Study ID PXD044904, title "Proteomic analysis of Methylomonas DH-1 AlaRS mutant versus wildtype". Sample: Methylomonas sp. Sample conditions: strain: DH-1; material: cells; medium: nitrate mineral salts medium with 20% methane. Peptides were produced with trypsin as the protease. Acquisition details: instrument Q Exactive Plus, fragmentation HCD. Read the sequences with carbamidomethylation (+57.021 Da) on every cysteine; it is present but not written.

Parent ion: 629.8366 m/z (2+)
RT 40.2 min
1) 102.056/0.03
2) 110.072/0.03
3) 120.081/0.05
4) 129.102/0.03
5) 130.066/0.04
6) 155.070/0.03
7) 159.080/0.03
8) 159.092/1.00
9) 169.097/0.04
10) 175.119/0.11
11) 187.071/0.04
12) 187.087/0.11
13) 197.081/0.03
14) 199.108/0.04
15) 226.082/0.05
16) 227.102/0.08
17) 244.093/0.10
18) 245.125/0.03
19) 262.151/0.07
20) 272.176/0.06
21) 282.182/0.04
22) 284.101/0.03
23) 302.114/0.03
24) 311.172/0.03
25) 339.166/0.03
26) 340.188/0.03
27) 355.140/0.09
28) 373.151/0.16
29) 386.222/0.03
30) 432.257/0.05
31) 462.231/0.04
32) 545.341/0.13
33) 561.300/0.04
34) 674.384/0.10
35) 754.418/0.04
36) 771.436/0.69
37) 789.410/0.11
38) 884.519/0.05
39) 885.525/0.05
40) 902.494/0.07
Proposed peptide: ENLLDLVAESR
Probability: 99%
PTMs: none; Elemental formula: C53H91N15O20; Error: +1.7 ppm; Intensity explained: 20%; Bonds covered: 8 of 10; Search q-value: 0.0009; Neutral mass: 1257.659 Da
Labelled peaks: 175.119 is y1; 262.151 is y2; 462.231 is y4; 561.300 is y5; 674.384 is y6; 789.410 is y7; 902.494 is y8; 244.093 is b2; 245.125 is y2-17; 226.082 is b2-18; 339.166 is b3-18; 102.056 is a1